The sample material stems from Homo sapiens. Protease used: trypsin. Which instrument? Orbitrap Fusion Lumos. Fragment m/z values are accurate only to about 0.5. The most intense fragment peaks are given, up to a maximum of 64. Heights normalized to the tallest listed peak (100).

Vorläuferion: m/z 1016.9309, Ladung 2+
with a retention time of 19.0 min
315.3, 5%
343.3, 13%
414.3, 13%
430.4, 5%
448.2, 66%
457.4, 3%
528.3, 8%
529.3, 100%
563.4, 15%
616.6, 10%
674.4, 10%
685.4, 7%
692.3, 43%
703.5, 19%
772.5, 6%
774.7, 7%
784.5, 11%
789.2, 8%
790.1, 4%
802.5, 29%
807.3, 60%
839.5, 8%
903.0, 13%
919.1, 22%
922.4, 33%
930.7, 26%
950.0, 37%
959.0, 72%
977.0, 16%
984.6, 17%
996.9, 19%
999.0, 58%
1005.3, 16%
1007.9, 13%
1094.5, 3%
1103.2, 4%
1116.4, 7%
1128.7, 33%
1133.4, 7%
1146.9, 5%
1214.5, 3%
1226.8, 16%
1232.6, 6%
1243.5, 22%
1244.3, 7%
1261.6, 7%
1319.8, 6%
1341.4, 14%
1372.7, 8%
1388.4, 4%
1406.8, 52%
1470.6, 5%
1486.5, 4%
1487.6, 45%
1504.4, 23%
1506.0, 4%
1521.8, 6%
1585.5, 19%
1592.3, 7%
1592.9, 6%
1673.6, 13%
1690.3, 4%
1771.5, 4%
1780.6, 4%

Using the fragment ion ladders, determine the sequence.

The uncharged mass of the precursor at m/z 1016.9309 (2+) is 2031.847 Da.

y ions: C-terminus first, starting mass water plus a proton (19.018):
y ion 448.2: +429.2 = residues left unassigned
y ion 563.4: +115.2 = D
y ion 692.3: +128.9 = E
y ion 807.3: +115.0 = D
y ion 922.4: +115.1 = D
y ion 1504.4: +582.0 = residues left unassigned
Going from the last y ion to the whole peptide (MH+): 528.5 = perhaps L/I + W, after taking off the terminal +229.16 (order unknown)

The b series goes from the N-terminus, and its starting value is a proton (1.007):
b1 343.3: +342.3 = L/I with the terminal +229.16
b2 414.3: +71.0 = A
b3 529.3: +115.0 = D
b5 703.5: +174.2 = a mass that would fit S + S
b6 802.5: +99.0 = V
b7 930.7: +128.2 = Q
b ion 1226.8: +296.1 = residues left unassigned
b ion 1341.4: +114.6 = D
b ion 1470.6: +129.2 = E
b ion 1585.5: +114.9 = D
b ion 1771.5: +186.0 = perhaps W, or A + D, or E + G, or S + V (order unknown)
How far from the last b ion to MH+ minus water? 243.3 = perhaps D + Q, or E + N, or G + W, or R + S (order unknown)

Given the precursor mass, the b ion at 930.7 and the y ion at 922.4 break bonds that are 180.8 apart: residues left unassigned

Putting the steps together: [TMT6plex]-LAD[gap 174.2]VQ[gap 180.8]DDED[gap 186.0][gap 243.3]. This is not a full sequence. Leu and Ile weigh the same, so both are written L.

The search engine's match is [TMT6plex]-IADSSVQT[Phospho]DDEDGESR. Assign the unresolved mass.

174.2 = SS (calculated 174.064)
180.8 = T[Phospho] (calculated 181.014)
186.0 = GE (calculated 186.064)
243.3 = SR (calculated 243.133)
Its calculated mass is 2031.847 Da, and the precursor gives 2031.847.

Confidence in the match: 99%
Matched peaks: {"315.3": "a1", "343.3": "b1", "414.3": "b2", "430.4": "y4-H2O", "448.2": "y4", "529.3": "b3", "563.4": "y5", "616.6": "b4 or y10++", "674.4": "y6-H2O", "685.4": "b5-H2O", "692.3": "y6", "703.5": "b5", "774.7": "a6", "784.5": "b6-H2O", "789.2": "y7-H2O", "790.1": "y7-H2O isotope", "802.5": "b6", "807.3": "y7", "922.4": "y8", "930.7": "b7", "1005.3": "y9-H3PO4", "1007.9": "precursor-H2O++", "1094.5": "b8-NH3", "1128.7": "b9-H3PO4", "1133.4": "y10-H3PO4", "1214.5": "y10-NH3", "1226.8": "b9", "1232.6": "y11-H3PO4", "1243.5": "b10-H3PO4", "1244.3": "b10-H3PO4 isotope", "1319.8": "y12-H3PO4", "1341.4": "b10", "1372.7": "b11-H3PO4", "1406.8": "y13-H3PO4", "1470.6": "b11", "1486.5": "y13-H2O", "1487.6": "b12-H3PO4", "1504.4": "y13", "1521.8": "y14-H3PO4", "1585.5": "b12", "1673.6": "y15-NH3 or b14-H3PO4", "1771.5": "b14"}